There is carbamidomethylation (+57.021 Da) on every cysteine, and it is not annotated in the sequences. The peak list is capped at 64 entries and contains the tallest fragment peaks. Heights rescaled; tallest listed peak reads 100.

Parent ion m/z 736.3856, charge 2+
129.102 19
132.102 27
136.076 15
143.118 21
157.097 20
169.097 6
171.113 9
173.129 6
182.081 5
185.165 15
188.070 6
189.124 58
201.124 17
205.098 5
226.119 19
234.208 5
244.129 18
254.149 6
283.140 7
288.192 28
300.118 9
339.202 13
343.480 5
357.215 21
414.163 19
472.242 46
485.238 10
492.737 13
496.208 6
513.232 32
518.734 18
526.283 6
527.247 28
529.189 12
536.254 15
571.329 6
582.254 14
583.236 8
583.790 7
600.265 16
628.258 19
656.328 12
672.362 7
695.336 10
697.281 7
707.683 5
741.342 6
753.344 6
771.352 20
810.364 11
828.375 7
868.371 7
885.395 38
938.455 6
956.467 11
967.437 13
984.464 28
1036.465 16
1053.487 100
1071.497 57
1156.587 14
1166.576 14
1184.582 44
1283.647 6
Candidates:
* DKIDPSDNVSIVGL (confident, 99%)
PTMs: none; Share of listed intensity explained: 75%; Bond coverage: 11 of 13; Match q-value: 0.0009; Species: Caenorhabditis elegans; Neutral mass: 1470.757 Da; Stretches of unproven order: D1-K2, P5-S6
Explained peaks: 132.10 [y1] | 189.12 [y2] | 288.19 [y3] | 244.13 [b2] | 357.22 [b3] | 472.24 [b4] | 656.33 [b6] | 771.35 [b7] | 885.40 [b8] | 984.46 [b9] | 492.74 [b9^2] | 1071.50 [b10] | 536.25 [b10^2] | 1184.58 [b11] | 1283.65 [b12] | 171.11 [y2-H2O] | 226.12 [b2-H2O] | 339.20 [b3-H2O] | 753.34 [b7-H2O] | 868.37 [b8-NH3] | 967.44 [b9-NH3] | 1053.49 [b10-H2O] | 527.25 [b10-H2O^2] | 1166.58 [b11-H2O] | 583.79 [b11-H2O^2] | 956.47 [a9] | 1156.59 [a11] | 129.10 [VG-CO internal] | 157.10 [VG internal] | 173.13 [SI-CO internal] | 201.12 [SI internal] | 300.12 [DPS internal] | 414.16 [PSDN internal] | 513.23 [PSDNV internal] | 600.27 [PSDNVS internal]

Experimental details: Origin (species): Caenorhabditis elegans. Experimental condition: strain: syp-4::ha(ie29); gfp::cosa-1(meIs8); genotype: HA-tagged SYP-4, GFP-tagged COSA-1; material: meiotic nuclei from germline; time: young adult (48 hours after L1); medium: peptone-enriched nematode growth medium with E. coli OP50; treatment: bait: anti-HA antibody (SYP-4::HA); extract: anti-HA immunoprecipitation, in-gel digestion. Proteolysis was carried out with chymotrypsin.